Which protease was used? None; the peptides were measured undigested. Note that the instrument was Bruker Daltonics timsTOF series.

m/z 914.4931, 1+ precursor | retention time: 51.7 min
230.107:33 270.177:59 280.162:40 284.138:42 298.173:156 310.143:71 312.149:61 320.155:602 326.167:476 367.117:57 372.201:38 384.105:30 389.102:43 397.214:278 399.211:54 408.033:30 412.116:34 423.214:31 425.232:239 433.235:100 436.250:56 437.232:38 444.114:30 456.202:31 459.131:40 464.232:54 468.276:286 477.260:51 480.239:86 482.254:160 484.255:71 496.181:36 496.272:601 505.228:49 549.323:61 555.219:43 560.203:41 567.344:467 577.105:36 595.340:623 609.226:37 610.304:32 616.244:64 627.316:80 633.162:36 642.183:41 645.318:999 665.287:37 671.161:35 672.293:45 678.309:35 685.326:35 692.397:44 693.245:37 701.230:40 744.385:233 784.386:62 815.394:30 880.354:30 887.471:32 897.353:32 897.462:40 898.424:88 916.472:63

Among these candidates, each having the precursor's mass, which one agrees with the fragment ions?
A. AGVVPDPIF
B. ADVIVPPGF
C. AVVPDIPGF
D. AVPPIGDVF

The answer is C. Matches among the b and y ions: 0 for A, 4 for B, 8 for C and 1 for D.

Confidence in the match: 0.99
Explained peaks: 270.177 is b3, 312.149 is int. VPD, 320.155 is y3, 326.167 is int. PDI, 423.214 is int. PDIP, 425.232 is int. VPDI, 433.235 is y4, 480.239 is int. PDIPG, 482.254 is b5, 567.344 is a6, 595.340 is b6, 627.316 is y6-18, 645.318 is y6, 692.397 is b7, 744.385 is y7, 897.462 is precursor-17